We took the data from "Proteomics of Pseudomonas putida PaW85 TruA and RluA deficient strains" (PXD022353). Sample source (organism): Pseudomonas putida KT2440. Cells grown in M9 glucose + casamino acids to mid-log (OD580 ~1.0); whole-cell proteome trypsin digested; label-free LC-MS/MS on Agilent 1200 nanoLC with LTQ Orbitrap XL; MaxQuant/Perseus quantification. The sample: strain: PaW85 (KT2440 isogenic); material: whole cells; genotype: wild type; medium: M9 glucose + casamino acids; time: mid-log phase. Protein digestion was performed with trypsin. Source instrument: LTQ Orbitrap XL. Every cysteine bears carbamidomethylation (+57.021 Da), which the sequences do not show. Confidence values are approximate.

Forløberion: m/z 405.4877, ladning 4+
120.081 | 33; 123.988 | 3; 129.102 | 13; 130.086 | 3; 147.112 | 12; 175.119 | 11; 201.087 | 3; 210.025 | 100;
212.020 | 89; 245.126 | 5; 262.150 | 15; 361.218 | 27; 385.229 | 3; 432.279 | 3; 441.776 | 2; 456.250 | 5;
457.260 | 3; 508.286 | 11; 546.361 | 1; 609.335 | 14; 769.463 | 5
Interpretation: KKAQIAELQTFVSR - 99%
Mods: none
Chemical formula: C72H123N21O21
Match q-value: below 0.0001
Interpreted peaks:
* 120.081 = immonium F
* 129.102 = b2++
* 175.119 = y1
* 245.126 = y2-NH3
* 262.150 = y2
* 361.218 = y3
* 385.229 = b7++
* 441.776 = b8++
* 508.286 = y4
* 609.335 = y5
* 769.463 = b7